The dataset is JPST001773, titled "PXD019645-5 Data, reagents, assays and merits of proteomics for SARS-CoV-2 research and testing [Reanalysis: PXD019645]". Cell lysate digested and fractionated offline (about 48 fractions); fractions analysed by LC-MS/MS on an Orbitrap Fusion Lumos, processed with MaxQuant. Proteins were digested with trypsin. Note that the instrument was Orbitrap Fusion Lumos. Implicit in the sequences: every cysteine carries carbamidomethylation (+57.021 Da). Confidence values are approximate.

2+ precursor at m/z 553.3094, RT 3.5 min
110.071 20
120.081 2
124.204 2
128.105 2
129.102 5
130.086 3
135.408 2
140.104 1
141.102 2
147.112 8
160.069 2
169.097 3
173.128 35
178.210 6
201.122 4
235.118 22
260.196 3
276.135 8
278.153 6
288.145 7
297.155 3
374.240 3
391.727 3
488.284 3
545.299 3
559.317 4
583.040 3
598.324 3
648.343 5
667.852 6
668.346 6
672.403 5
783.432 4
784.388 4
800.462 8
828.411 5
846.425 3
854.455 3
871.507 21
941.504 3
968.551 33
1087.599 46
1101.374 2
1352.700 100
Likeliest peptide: HPAQLANGGLK [very strong]
Mods: none; Formula: C48H80N16O14; Monoisotopic mass: 1104.6040 Da; Precursor error: +0.2 ppm; Matched intensity: 39%; Bond coverage: 9 of 10; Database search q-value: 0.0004
Labelled peaks: y10 at 968.551 | b2 at 235.118 | y9 at 871.507 | Imm-H at 110.071 | y8 at 800.462 | y1 at 147.112 | b3-H2O at 288.145 | y1-H2O at 129.102 | b9-H2O at 828.411 | y7 at 672.403 | y6 at 559.317 | y8-NH3 at 783.432 | y1-NH3 at 130.086 | y5 at 488.284 | b10-H2O at 941.504 | y2 at 260.196 | y4 at 374.240 | b9 at 846.425 | int PAQ at 297.155